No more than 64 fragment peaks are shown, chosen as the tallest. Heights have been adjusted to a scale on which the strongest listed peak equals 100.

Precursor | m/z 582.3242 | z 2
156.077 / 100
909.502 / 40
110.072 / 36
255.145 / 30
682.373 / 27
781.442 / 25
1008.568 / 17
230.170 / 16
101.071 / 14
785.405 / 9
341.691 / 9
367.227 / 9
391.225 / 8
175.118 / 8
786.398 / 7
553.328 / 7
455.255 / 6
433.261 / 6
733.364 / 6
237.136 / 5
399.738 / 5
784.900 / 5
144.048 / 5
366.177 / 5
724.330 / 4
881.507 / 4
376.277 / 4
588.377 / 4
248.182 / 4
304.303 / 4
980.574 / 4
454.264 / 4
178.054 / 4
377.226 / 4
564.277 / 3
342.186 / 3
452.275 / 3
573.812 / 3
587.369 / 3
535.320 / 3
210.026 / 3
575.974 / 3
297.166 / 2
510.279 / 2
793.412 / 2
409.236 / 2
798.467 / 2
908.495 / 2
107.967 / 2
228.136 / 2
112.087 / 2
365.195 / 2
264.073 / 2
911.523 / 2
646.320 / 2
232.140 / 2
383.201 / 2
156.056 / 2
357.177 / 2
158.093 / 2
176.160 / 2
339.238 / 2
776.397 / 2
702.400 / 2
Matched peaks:
156.077,y1
909.502,b6
110.072,H immonium
255.145,y2
682.373,b4
781.442,b5
1008.568,b7
230.170,intact tag
101.071,Q immonium
341.691,b4++
367.227,b1
391.225,b5++
553.328,b3
455.255,b6++
237.136,y2-H2O
366.177,y3-NH3
881.507,a6
980.574,a7
454.264,b2
573.812,parent-NH3++
535.320,b3-H2O
228.136,internal VQ
365.195,y3-H2O
383.201,y3
357.177,internal EVQ
339.238,a1
First choice: (tmt)-HSVEVQVH, probability 0.99
Mods: a TMT 6/10/11-plex tag on the N-terminus
Formula: C48[13C]4H83N14[15N]O15
Calculated monoisotopic mass: 1162.6298 Da
Matched intensity: 74%
Bond coverage: 7 of 7
Protein: Cytosolic acyl coenzyme A thioester hydrolase (Acot7, Q64559)
Protein positions: 135-142
Protein's organism: Rattus norvegicus
Peptide ends: one end was not made by the enzyme
Residues whose order the peaks leave open: none

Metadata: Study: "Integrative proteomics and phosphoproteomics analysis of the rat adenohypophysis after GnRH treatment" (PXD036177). Source organism: Rattus norvegicus. Experimental condition: material: adenohypophysis; multiplexed conditions: negative control and GnRH (gonadorelin) treated. Digestion protease: trypsin. Acquired on Q Exactive HF with HCD.